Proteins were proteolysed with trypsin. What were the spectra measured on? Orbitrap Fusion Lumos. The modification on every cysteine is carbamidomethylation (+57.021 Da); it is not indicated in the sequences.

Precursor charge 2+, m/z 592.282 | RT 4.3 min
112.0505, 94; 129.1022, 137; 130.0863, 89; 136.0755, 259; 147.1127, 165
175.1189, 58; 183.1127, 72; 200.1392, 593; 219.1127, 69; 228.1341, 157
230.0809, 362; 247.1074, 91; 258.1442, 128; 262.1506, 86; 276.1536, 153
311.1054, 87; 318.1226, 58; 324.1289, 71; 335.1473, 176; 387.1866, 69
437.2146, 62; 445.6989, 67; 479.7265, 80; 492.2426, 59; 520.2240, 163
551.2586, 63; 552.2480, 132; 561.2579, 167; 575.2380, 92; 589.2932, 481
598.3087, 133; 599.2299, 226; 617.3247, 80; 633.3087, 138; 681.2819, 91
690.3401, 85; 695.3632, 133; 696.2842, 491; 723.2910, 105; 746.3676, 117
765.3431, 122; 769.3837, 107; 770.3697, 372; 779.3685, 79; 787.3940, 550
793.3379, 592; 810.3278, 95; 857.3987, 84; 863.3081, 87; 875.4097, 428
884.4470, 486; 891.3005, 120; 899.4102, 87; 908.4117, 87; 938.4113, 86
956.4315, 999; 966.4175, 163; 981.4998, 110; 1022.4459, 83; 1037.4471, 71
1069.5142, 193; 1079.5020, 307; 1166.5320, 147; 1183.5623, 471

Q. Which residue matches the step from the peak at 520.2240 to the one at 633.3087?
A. Observed 113.0847, residue mass 113.0841, matched to leucine or isoleucine (L/I).

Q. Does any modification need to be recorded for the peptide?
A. No, none.

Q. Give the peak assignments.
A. 147.11 is y1 +K, 276.15 is y2 +E, 520.22 is y4 +DE, 633.31 is y5 +I, 770.37 is y6 +H, 899.41 is y7 +E, 956.43 is y8 +G, 1069.51 is y9 +L, 228.13 is b2 +NL, 551.26 is b5 +GEH, 779.37 is b7 +ID, 908.41 is b8 +E, 1037.45 is b9 +E, 129.10 is y1-H2O, 130.09 is y1-NH3, 258.14 is y2-H2O, 387.19 is y3-H2O, 445.70 is b8-H2O 2+, 200.14 is a2, 1183.56 is p, 324.13 is internal GEH, 437.21 is internal LGEH

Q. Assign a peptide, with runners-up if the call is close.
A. {"NLGEHIDEEK": "99%"}

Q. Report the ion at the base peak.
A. What appears at m/z 956.4315 is y8, namely the last 8 residues (GEHIDEEK), charge 1+.